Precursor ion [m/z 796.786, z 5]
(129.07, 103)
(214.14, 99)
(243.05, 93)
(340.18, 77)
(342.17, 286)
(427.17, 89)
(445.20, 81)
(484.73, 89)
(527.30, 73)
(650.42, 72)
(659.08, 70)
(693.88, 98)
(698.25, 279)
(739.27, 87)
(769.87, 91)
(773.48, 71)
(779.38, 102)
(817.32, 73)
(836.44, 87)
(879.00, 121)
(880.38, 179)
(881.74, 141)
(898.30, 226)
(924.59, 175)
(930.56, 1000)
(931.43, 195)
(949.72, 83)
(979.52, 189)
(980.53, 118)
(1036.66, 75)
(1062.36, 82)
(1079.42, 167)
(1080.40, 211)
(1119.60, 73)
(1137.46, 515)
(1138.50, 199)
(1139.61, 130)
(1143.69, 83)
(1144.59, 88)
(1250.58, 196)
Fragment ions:
650.42  y5
949.72  y8 +GNK
1119.60  y10 +GL
1250.58  y11 +M
773.48  y14(2+) +AHS
979.52  y17(2+) +HFQ
1143.69  y20(2+) +TNL
817.32  y21(3+) +Y
879.00  y23(3+) +GQ
930.56  y25(3+) +PG
445.20  b5
836.44  b8 +VYE
1079.42  b10 +NE
1080.40  b20(2+)
881.74  b24(3+)
129.07  y1-18
427.17  b5-18
527.30  b6-17
Assignment: SGNADVYENEIPGGQYTNLHFQAHSMGLGNKFKEVK
Conf.: 90%
Modifications: none
Formula: C175H263N49O56S
Theoretical neutral mass: 3978.8959 Da
Neutral mass: 3978.894 Da
Stretches of unproven order: S1-D5, V6-E8, N9-E10, P12-G13, G14-Q15, T17-L19, F21-Q22, A23-H24, G27-L28, G29-K31, F32-K36

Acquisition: The sample comes from Xenopus laevis. Proteins were cut into peptides with trypsin. Note that the data were acquired on Orbitrap Fusion with HCD fragmentation. MS2 resolution: low (0.5 m/z tolerance).